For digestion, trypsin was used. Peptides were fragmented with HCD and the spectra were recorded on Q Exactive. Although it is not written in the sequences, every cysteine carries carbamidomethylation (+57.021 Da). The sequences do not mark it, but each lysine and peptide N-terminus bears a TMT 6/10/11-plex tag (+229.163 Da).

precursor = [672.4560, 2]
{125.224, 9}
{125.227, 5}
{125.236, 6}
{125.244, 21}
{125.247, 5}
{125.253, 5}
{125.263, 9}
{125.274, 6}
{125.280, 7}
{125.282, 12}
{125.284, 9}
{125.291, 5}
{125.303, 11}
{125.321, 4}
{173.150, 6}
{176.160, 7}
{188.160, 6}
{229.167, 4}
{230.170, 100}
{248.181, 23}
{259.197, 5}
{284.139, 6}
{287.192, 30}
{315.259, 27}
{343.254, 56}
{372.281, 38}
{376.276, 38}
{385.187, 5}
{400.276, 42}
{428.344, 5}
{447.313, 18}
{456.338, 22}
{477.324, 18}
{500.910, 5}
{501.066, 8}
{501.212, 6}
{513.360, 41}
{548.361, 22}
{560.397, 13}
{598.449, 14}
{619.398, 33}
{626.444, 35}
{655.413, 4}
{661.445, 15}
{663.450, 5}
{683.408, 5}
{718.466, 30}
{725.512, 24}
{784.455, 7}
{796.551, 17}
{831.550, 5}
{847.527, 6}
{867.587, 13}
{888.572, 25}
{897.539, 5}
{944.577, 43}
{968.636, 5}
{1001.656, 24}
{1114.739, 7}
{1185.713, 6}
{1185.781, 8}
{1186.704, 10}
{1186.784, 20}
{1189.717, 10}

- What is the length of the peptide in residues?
  9 residues.

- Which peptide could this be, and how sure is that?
    LLGIVAATK - very high, 99%

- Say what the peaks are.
  cleaved tag = 230.170 | b1 = 343.254 | b3 = 513.360 | y1 = 376.276 | b4 = 626.444 | y4 = 619.398 | y5 = 718.466 | a1 = 315.259 | y7 = 888.572 | y8 = 1001.656 | b5 = 725.512 | y3 = 548.361 | b2 = 456.338 | y2 = 477.324 | b6 = 796.551 | a4 = 598.449 | b7 = 867.587 | b8 = 968.636 | p-H2O^2 = 663.450 | y6 = 831.550 | a2 = 428.344
Likely also present: GLPWTLAK [z=2] - b2 = 400.276 | y2 = 447.313 | y3 = 560.397 | y4 = 661.445 | b4 = 683.408 | b5 = 784.455 | y5 = 847.527 | b6 = 897.539 | y6 = 944.577